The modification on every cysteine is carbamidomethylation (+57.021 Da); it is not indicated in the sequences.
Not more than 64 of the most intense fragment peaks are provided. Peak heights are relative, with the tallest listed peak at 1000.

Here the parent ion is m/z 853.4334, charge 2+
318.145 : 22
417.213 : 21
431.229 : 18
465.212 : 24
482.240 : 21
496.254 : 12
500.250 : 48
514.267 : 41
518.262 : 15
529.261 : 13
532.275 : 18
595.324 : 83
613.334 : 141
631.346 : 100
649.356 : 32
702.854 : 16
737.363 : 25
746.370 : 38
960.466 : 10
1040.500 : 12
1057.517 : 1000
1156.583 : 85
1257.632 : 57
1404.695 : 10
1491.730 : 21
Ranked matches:
* TISFTVPDNLENEVK: 90%
PTMs: none
Share of listed intensity explained: 77%
Backbone bonds with an ion: 6 of 14
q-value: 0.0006
Source protein: Serine-repeat antigen protein 6 (SERA6, Q9TY96)
Residues: 77-91
Taxon: Plasmodium falciparum
Peak identities: y9 at 1057.517; b6-H2O at 631.346; y10 at 1156.583; y11 at 1257.632; y13²⁺ at 746.370; b6 at 649.356; y13-H2O²⁺ at 737.363; y13 at 1491.730; b5-H2O at 532.275; b4-H2O at 431.229; y12²⁺ at 702.854; y9²⁺ at 529.261; y8 at 960.466; y12 at 1404.695

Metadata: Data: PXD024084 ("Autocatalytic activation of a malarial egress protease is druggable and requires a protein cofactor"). The sample analysed here came from Plasmodium falciparum 3D7. The protein sample was treated with trypsin for digestion. Data were collected with CID fragmentation on Orbitrap Fusion Lumos.